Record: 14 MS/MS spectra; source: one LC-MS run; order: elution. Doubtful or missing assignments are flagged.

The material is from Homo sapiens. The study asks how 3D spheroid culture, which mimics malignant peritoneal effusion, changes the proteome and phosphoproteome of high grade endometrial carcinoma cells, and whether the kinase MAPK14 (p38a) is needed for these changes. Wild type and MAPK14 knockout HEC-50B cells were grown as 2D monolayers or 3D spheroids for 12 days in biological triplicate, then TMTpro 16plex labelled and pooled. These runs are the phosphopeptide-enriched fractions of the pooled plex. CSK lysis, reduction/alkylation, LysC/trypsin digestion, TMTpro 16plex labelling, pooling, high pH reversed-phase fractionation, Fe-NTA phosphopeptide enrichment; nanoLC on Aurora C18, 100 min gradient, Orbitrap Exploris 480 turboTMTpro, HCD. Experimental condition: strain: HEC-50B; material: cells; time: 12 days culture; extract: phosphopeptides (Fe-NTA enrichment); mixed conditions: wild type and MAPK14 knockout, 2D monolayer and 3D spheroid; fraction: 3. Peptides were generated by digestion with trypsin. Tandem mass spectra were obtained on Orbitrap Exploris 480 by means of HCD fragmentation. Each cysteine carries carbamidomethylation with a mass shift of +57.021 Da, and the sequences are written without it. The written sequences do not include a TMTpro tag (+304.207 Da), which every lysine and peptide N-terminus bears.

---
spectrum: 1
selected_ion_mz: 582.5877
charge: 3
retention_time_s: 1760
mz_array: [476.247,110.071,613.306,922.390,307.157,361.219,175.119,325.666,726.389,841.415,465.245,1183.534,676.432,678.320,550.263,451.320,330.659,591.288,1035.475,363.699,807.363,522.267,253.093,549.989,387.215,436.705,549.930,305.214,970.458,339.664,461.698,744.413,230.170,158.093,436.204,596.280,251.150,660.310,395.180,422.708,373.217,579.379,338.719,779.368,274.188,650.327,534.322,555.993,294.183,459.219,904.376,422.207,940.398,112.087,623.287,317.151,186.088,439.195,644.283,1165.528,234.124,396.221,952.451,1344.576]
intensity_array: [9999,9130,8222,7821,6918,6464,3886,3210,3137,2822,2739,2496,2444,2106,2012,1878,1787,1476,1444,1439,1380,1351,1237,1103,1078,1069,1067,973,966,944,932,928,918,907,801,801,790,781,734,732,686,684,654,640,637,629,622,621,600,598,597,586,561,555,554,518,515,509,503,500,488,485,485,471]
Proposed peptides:
1. CGSS(ph)EDLHDSVR, 55%
2. CGS(ph)SEDLHDSVR, 45%
From protein: Hepatoma-derived growth factor-related protein 2 (HDGFL2, Q7Z4V5)
What each peak is under the best match: imm. H (110.071); imm. R-NH3 (112.087); y1-NH3 (158.093); y1 (175.119); LH internal (251.150); HD internal (253.093); y2 (274.188); intact tag (305.214); y5^2 (307.157); y3 (361.219); y6^2 (363.699); HDSV internal (439.195); y4-NH3 (459.219); b1 (465.245); y4 (476.247); b2 (522.267); prec-H3PO4^3 (549.930); prec-H3PO4^3 isotope (550.263); b3-H2O (591.288); y5-NH3 (596.280); y5 (613.306); b9-H3PO4^2 (644.283); b4-H3PO4 (678.320); y6 (726.389); b5-H3PO4 (807.363); y7 (841.415); b6-H3PO4 (922.390); y8-H2O (952.451); y8 (970.458); b7-H3PO4 (1035.475); y11-H3PO4 (1183.534)

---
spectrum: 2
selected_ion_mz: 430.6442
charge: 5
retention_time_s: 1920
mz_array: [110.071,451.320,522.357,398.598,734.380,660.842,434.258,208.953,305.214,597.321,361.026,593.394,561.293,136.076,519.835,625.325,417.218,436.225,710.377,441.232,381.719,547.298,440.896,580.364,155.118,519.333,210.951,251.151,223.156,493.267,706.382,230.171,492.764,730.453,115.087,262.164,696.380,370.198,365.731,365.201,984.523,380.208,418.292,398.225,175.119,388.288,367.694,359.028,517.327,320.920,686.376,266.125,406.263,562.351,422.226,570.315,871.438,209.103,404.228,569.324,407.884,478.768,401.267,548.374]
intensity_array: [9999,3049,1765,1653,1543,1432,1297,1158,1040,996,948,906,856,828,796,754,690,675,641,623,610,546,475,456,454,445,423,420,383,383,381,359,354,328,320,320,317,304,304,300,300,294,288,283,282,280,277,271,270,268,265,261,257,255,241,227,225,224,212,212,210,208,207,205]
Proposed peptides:
1. EYHHLHQAVHAAK, 99%
From protein: E3 ubiquitin-protein ligase RNF213 (RNF213, Q63HN8)
What each peak is: imm. H (110.071); imm. Y (136.076); HA internal (209.103); HL-CO internal (223.156); HL internal (251.151); HQ internal (266.125); intact tag (305.214); y4^2 (365.731); b3^2 (367.694); a1 (406.263); b7^3 (417.218); b1 (434.258); b4^2 (436.225); b8^3 (440.896); b8^3 isotope (441.232); y1 (451.320); b5^2 (492.764); b5^2 isotope (493.267); y2 (522.357); b6^2 (561.293); a2 (569.324); y3 (593.394); b2 (597.321); b7^2 (625.325); b8^2 (660.842); a3 (706.382); b9^2 (710.377); y4 (730.453); b3 (734.380); b4 (871.438); b5 (984.523)

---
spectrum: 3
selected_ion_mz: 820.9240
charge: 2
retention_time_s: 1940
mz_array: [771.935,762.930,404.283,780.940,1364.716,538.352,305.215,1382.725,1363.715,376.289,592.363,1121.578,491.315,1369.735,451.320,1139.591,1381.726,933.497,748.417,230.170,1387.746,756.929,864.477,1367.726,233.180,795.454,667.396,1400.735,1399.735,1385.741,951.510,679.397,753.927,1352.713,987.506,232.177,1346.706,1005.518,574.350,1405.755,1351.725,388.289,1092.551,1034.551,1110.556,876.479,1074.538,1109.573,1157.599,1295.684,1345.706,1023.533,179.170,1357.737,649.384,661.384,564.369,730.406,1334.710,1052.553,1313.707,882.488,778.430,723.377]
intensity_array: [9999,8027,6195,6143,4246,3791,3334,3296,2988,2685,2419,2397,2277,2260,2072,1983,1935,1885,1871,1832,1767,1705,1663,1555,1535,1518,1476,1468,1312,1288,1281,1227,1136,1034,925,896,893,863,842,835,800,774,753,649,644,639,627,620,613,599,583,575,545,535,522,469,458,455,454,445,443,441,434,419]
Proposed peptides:
1. VSTSS(ph)QESK, 95%
2. VSTS(ph)SQESK, 5%
From protein: Zinc finger CCCH domain-containing protein 14 (ZC3H14, Q6PJT7)
What each peak is under the best match: intact tag (305.215); a1 (376.289); b1 (404.283); y1 (451.320); b2 (491.315); y2 (538.352); a3 (564.369); b3-H2O (574.350); b3 (592.363); y3-H2O (649.384); b4-H2O (661.384); y3 (667.396); b4 (679.397); b5-H3PO4 (748.417); prec-H3PO4^2 (771.935); y4-NH3 (778.430); y4 (795.454); y5-H3PO4 (864.477); b6-H3PO4 (876.479); y6-H3PO4 (951.510); b7-H3PO4 (1005.518); y7-H3PO4 (1052.553); b8-H3PO4 (1092.551); y8-H3PO4 (1139.591)

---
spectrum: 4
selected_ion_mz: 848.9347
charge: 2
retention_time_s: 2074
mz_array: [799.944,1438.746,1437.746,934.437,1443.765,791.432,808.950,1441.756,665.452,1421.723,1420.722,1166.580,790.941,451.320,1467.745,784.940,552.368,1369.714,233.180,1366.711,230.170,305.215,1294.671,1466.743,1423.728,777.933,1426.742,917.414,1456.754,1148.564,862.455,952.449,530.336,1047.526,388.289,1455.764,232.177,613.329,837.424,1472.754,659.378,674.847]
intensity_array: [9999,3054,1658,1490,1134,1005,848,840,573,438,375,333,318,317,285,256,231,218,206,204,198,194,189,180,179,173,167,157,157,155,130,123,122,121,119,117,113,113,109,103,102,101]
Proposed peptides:
1. S(ph)RECDITK, 99%
From protein: Peptidyl-prolyl cis-trans isomerase G (PPIG, Q13427)
What each peak is: intact tag (305.215); y1 (451.320); b2-H3PO4 (530.336); y2 (552.368); y7^2 (613.329); b3-H3PO4 (659.378); y3 (665.452); prec-H3PO4^2 (799.944); b5-H3PO4 (934.437); b6-H3PO4 (1047.526); b7-H3PO4 (1148.564)

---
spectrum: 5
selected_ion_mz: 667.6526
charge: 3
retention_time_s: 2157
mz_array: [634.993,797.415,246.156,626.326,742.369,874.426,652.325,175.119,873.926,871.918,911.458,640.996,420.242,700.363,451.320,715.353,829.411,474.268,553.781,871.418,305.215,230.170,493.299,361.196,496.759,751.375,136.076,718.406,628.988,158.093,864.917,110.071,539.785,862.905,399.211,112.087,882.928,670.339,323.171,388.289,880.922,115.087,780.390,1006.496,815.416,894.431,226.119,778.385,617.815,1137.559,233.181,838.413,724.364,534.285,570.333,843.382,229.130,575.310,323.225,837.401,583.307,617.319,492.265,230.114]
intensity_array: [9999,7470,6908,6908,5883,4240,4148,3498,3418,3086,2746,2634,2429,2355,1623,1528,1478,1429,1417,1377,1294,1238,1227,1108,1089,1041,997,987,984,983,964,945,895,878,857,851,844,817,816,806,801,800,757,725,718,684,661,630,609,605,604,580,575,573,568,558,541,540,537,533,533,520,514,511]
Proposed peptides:
1. DYS(ph)PSRNPPEVEAR, 95%
From protein: Fibrosin-1-like protein (FBRSL1, Q9HCM7)
What each peak is: imm. R-NH3 (112.087); imm. Y (136.076); y1-NH3 (158.093); y1 (175.119); y2-NH3 (229.130); y2 (246.156); intact tag (305.215); y7^2 (399.211); b1 (420.242); y4 (474.268); b6-H3PO4^2 (496.759); y9^2 (534.285); b7-H3PO4^2 (553.781); b2 (583.307); y11-H2O^2 (617.319); y11-NH3^2 (617.815); y11^2 (626.326); prec-H3PO4^3 (634.993); b3-H3PO4 (652.325); y6 (700.363); b10-H3PO4^2 (715.353); y13-H3PO4^2 (742.369); y7-NH3 (780.390); y7 (797.415); b12-H3PO4^2 (829.411); y8-NH3 (894.431); y8 (911.458); y10-NH3 (1137.559)

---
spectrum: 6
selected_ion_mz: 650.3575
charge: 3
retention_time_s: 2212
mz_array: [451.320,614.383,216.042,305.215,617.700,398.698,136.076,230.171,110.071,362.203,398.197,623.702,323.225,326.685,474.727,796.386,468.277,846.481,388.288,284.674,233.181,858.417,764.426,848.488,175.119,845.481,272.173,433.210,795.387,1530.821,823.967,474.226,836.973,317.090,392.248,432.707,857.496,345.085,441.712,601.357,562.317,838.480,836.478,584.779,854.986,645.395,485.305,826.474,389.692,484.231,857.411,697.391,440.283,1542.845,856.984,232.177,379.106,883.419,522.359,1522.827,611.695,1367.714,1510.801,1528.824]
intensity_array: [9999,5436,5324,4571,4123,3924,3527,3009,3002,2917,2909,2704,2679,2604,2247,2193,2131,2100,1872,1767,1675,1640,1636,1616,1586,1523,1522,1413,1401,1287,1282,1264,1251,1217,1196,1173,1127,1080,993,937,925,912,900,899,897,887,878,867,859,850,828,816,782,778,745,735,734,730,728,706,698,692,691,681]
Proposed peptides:
1. ST(ph)STSSMKK, 40%
2. STS(ph)TSSMKK, 40%
What each peak is under the best match: intact tag (305.215); b1 (392.248); y1 (451.320); b3-H3PO4 (562.317); prec-H3PO4^3 (617.700); y6^2 (645.395)

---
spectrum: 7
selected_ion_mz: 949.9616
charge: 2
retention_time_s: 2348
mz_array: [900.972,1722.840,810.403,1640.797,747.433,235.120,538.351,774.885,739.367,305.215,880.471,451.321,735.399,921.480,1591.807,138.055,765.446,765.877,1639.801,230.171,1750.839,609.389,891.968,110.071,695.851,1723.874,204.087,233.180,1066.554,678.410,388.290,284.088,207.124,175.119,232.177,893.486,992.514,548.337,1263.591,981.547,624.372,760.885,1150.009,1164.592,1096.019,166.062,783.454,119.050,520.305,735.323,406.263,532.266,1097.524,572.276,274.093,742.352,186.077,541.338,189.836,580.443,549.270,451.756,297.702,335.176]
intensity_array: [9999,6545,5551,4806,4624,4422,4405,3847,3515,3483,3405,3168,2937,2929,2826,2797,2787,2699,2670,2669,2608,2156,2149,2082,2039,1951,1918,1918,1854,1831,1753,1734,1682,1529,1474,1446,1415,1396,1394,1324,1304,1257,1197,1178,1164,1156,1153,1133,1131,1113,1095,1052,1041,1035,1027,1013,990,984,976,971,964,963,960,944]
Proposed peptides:
1. TGGSQWASS(ph)DSK, 60%
2. TGGSQWAS(ph)SDSK, 40%
From protein: Protein FAM83G (FAM83G, A6ND36)
What each peak is under the best match: intact tag (305.215); b1 (406.263); y1 (451.321); b3 (520.305); y2 (538.351); b5 (735.399); y6-H3PO4 (880.471); a6 (893.486); prec-H3PO4^2 (900.972); b6 (921.480); b7 (992.514); y7-H3PO4 (1066.554); b10-H3PO4 (1263.591)

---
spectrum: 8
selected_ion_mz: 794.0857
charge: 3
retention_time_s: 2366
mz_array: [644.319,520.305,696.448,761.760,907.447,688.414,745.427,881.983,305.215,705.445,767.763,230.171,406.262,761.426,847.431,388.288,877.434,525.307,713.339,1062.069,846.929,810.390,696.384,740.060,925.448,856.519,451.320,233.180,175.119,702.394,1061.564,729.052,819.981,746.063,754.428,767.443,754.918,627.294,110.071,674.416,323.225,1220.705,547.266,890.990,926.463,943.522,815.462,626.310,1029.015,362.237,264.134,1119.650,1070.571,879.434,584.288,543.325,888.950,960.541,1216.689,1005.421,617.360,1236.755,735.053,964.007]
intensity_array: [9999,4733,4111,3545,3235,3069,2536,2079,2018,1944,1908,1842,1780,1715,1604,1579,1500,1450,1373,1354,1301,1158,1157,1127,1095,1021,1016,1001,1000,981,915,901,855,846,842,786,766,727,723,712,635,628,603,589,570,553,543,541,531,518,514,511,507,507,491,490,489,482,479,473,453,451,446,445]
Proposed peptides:
1. TNPPTQKPPS(ph)PPMSGR, 99%
From protein: Abl interactor 1 (ABI1, Q8IZP0)
What each peak is: y1 (175.119); intact tag (305.215); b1 (406.262); b2 (520.305); y5 (547.266); b3 (617.360); y6-H2O (626.310); y6-NH3 (627.294); y6 (644.319); b7^2 (688.414); y7-H3PO4 (713.339); prec-H3PO4^3 (761.426); prec-H3PO4^3 isotope (761.760); y8-H3PO4 (810.390); b5 (815.462); b10-H3PO4^2 (819.981); PPTQK internal (856.519); y14-H3PO4^2 (881.983); y9-H3PO4 (907.447); b6 (943.522); y9 (1005.421)

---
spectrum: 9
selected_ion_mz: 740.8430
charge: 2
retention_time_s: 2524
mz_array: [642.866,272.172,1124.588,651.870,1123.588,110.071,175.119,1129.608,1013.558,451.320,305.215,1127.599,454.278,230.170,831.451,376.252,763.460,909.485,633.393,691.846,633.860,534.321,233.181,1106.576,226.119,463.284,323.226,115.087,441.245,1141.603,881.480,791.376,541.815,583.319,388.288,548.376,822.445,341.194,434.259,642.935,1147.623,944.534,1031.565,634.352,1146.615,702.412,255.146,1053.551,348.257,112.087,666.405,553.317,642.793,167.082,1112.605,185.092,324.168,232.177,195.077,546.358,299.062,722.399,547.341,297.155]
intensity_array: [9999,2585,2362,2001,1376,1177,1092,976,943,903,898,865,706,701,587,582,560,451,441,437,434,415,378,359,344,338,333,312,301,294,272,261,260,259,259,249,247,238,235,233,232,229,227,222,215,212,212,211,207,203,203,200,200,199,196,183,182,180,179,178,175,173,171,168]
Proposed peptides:
1. ASAVS(ph)ELS(ph)PR, 99%
From protein: Thyroid hormone receptor-associated protein 3 (THRAP3, Q9Y2W1)
What each peak is: imm. R-NH3 (112.087); y1 (175.119); y2-NH3 (255.146); y2 (272.172); intact tag (305.215); y3-H3PO4 (341.194); a1 (348.257); b1 (376.252); y4-H3PO4 (454.278); b2 (463.284); b3 (534.321); y5-H3PO4 (583.319); b4 (633.393); b5-H3PO4 (702.412); b6-H3PO4 (831.451); b7-H3PO4 (944.534)

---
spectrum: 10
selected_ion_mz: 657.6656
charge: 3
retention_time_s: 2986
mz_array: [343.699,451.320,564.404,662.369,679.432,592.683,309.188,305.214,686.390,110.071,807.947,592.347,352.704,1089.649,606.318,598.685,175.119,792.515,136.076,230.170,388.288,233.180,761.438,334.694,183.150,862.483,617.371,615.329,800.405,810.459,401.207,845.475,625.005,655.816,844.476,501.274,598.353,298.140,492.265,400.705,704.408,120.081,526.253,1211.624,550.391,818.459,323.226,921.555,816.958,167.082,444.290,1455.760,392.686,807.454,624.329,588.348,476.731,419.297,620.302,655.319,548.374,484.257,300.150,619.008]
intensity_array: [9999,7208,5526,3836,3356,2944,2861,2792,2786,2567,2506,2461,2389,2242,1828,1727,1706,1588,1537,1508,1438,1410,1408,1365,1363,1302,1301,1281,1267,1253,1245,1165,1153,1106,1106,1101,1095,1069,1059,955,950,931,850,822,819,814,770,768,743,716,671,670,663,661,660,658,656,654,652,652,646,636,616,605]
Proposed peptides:
1. RSS(ph)S(ph)PAELDLK, 75%
2. RS(ph)SS(ph)PAELDLK, 25%
From protein: Ral GTPase-activating protein subunit alpha-2 (RALGAPA2, Q2PPJ7)
What each peak is under the best match: PAE internal (298.140); intact tag (305.214); b3-H3PO4^2 (309.188); b4-H3PO4^2 (392.686); y1 (451.320); b6-H3PO4^2 (476.731); PAELD internal (526.253); y2 (564.404); b3-H3PO4 (617.371); prec-H3PO4^3 (625.005); y3 (679.432); y4 (792.515); y5 (921.555); y7 (1089.649)

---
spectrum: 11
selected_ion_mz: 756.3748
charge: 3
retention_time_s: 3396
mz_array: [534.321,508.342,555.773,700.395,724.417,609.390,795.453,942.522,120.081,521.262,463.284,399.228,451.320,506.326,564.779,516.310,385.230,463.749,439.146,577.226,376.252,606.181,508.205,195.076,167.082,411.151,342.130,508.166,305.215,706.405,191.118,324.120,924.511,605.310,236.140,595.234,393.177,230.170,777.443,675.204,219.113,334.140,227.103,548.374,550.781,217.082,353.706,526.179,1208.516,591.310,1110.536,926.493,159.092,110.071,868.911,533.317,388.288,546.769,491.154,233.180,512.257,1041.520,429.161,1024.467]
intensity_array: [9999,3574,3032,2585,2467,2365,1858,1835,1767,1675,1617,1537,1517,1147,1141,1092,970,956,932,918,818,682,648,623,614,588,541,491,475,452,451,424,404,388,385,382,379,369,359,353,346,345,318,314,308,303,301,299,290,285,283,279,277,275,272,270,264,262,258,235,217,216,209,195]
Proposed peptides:
1. ASAPS(ph)PEDSVFADTGK, 99%
From protein: TBC1 domain family member 8 (TBC1D8, O95759)
What each peak is: imm. F (120.081); FA-CO internal (191.118); DT internal (217.082); FA internal (219.113); PE internal (227.103); intact tag (305.215); PED-H2O internal (324.120); FAD internal (334.140); PED internal (342.130); y4-H2O^2 (353.706); b1 (376.252); PEDS internal (429.161); y1 (451.320); b2 (463.284); PS(ph)PE internal (491.154); a3 (506.326); y2 (508.342); b3-H2O (516.310); b3 (534.321); PS(ph)PED internal (606.181); y3 (609.390); b5-H3PO4 (700.395); y4-H2O (706.405); y4 (724.417); y5-H2O (777.443); y5 (795.453); y6-H2O (924.511); b7-H3PO4 (926.493); y6 (942.522); b7 (1024.467); b8-H3PO4 (1041.520); b9-H2O (1208.516)

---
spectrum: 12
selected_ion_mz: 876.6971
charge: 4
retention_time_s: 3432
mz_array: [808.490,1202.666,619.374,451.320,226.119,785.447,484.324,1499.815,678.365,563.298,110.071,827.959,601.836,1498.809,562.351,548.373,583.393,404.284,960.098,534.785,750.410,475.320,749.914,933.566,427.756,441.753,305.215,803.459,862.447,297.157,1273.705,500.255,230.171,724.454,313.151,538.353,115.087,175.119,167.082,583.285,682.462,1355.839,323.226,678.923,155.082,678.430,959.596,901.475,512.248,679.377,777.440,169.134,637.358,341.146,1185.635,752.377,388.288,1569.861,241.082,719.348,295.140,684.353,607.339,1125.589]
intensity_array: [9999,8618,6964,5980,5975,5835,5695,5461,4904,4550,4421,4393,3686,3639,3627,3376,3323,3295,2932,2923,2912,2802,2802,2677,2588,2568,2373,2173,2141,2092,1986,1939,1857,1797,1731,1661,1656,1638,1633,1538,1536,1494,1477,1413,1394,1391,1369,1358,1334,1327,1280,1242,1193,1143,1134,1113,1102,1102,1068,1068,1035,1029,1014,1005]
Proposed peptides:
1. VASGPS(ph)PGEGISPQSAQAPQAPGDNHVVPVLR, 85%
From protein: Major vault protein (MVP, Q14764)
What each peak is: imm. H (110.071); y1 (175.119); APG internal (226.119); SPQ-H2O internal (295.140); QAP internal (297.157); intact tag (305.215); SPQ internal (313.151); PGEG internal (341.146); b1 (404.284); b2 (475.320); y4 (484.324); PQSAQ internal (512.248); b3 (562.351); PQSAQA internal (583.285); y5 (583.393); y11^2 (601.836); b4 (619.374); y12^2 (637.358); y6 (682.462); y14^2 (749.914); y14^2 isotope (750.410); b6-H3PO4 (785.447); y8 (933.566); b10-H3PO4 (1125.589); y11-NH3 (1185.635); y11 (1202.666); y12 (1273.705); y14 (1498.809); y14 isotope (1499.815); y15 (1569.861)

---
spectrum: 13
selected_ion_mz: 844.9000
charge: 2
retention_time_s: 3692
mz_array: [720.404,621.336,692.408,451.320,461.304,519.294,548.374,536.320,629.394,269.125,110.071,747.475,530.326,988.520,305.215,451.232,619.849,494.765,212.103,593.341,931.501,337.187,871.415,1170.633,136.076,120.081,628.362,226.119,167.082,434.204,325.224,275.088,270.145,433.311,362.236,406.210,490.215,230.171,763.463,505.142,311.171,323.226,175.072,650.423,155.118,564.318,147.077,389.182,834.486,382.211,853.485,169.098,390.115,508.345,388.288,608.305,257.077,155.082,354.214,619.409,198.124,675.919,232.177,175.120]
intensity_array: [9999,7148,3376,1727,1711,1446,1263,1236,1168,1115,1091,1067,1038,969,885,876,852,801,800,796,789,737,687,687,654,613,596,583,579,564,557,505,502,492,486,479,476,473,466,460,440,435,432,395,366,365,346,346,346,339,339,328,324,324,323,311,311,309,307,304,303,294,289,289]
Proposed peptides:
1. GVCVPNGLS(ph)LSSD, 60%
2. GVCVPNGLSLS(ph)SD, 20%
3. GVCVPNGLSLSS(ph)D, 20%
From protein: Sulfate transporter (SLC26A2, P50443)
What each peak is under the best match: SS-CO internal (147.077); SS internal (175.072); PN internal (212.103); PNG internal (269.125); intact tag (305.215); VPN internal (311.171); b1 (362.236); PNGL internal (382.211); a2 (433.311); b2 (461.304); y5-H3PO4 (490.215); a3 (593.341); b3 (621.336); a4 (692.408); b4 (720.404); y9-H3PO4 (871.415); b6 (931.501); b7 (988.520); b9-H3PO4 (1170.633)

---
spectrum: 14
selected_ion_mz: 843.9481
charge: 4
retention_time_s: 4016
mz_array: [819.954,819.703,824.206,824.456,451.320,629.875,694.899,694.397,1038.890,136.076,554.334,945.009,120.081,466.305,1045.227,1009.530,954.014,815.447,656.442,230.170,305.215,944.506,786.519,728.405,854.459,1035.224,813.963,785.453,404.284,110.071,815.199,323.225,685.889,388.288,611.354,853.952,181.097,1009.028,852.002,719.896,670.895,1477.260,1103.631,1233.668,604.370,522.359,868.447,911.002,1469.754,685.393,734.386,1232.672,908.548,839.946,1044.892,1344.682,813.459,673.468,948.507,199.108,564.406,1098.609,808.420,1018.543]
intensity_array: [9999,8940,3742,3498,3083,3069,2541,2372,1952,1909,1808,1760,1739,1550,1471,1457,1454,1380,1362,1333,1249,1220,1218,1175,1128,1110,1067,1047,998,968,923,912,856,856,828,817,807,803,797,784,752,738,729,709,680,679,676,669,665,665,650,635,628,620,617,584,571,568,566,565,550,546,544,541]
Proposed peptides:
1. VLRPPGGGS(ph)NFSLGFDEPTEQPVRK, 98%
From protein: Jupiter microtubule associated homolog 1 (JPT1, Q9UK76)
What each peak is: imm. F (120.081); intact tag (305.215); b1 (404.284); y1 (451.320); y5^2 (466.305); b9-H3PO4^2 (554.334); b10-H3PO4^2 (611.354); y8^2 (629.875); b3-NH3 (656.442); b3 (673.468); y9-H2O^2 (685.393); y9-NH3^2 (685.889); y9^2 (694.397); y9^2 isotope (694.899); b12-H3PO4^2 (728.405); y4-NH3 (786.519); b14-H3PO4^2 (813.459); b14-H3PO4^2 isotope (813.963); y12^2 (853.952); y12^2 isotope (854.459); b16-H3PO4^2 (944.506); y14-H2O^2 (945.009); y14^2 (954.014); b17-H3PO4^2 (1009.028); b17-H3PO4^2 isotope (1009.530); y15-H2O^2 (1018.543)